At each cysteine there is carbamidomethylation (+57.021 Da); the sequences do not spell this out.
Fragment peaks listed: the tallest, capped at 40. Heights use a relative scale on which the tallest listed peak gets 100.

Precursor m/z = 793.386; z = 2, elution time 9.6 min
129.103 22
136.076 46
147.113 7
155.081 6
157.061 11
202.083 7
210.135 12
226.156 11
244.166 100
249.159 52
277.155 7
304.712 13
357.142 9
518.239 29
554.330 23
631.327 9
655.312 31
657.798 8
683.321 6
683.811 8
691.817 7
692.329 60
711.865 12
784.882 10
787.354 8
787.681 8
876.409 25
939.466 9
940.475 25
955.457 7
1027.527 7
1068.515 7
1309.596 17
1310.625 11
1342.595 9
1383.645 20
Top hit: YIAD[Dehydrated]KHNMLGGCPK, probability 85%
PTMs: dehydration on D4; Theoretical neutral mass: 1584.7541 Da; Backbone bonds with an ion: 7 of 13; Taxon: Schistosoma japonicum
Assignments: 129.103 y1-H2O | 136.076 imm. Y | 147.113 y1 | 226.156 y2-H2O | 244.166 y2 | 249.159 a2 | 277.155 b2 | 518.239 y5 | 631.327 y6 | 655.312 y12 2+ | 711.865 y13 2+ | 784.882 precursor-NH3 2+ | 876.409 y8 | 955.457 b8 | 1068.515 b9 | 1309.596 y12 | 1342.595 b12

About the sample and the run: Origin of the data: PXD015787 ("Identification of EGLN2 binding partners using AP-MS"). Material from Homo sapiens was analysed. GST pull-down from cell lysates; proteins reduced, alkylated and trypsin-digested overnight; peptides desalted and analysed by nanoLC-MS/MS on Easy nLC 1000 coupled to Q Exactive HF. Enzymatic digestion was performed using trypsin. Precursors were fragmented using HCD.